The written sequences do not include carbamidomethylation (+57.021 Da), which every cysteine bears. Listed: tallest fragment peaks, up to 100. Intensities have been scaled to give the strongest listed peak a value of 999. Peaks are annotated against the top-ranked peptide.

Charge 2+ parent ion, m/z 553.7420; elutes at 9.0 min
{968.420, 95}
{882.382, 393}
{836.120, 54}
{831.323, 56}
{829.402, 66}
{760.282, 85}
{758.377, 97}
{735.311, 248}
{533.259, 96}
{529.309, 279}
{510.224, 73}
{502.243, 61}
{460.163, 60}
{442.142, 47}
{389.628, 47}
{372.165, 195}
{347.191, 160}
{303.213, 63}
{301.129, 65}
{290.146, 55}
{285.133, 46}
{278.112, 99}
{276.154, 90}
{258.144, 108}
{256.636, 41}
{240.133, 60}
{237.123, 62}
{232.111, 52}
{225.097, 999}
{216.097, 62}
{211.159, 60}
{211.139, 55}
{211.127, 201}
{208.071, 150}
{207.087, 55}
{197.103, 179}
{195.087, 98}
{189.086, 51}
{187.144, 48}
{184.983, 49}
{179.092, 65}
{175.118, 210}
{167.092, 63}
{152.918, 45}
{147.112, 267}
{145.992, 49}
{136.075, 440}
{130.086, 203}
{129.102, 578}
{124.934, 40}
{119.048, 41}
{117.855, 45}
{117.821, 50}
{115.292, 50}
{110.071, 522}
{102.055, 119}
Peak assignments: {"147.112": "y1", "276.154": "y2", "347.191": "y3", "533.259": "y5", "735.311": "y7", "882.382": "y8", "510.224": "y9^2+", "225.097": "b2", "372.165": "b3", "760.282": "b7", "831.323": "b8", "129.102": "y1-18", "130.086": "y1-17", "258.144": "y2-18", "207.087": "b2-18", "197.103": "a2", "285.133": "int(HF)", "102.055": "imm. E", "110.071": "imm. H"}
Rank 1: SHFSDADAEK (0.99)
Monoisotopic mass: 1105.4676 Da | Precursor mass error: +1.7 ppm | Share of listed intensity explained: 58% | Measured neutral mass: 1105.469 Da | Order taken from the database: S4-D5, A6-D7

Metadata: In terms of species, the sample is from Actinia fragacea. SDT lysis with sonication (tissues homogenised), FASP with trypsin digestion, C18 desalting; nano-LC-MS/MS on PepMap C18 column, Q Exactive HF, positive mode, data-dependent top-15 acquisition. For digestion, trypsin was used. Acquired on Q Exactive HF.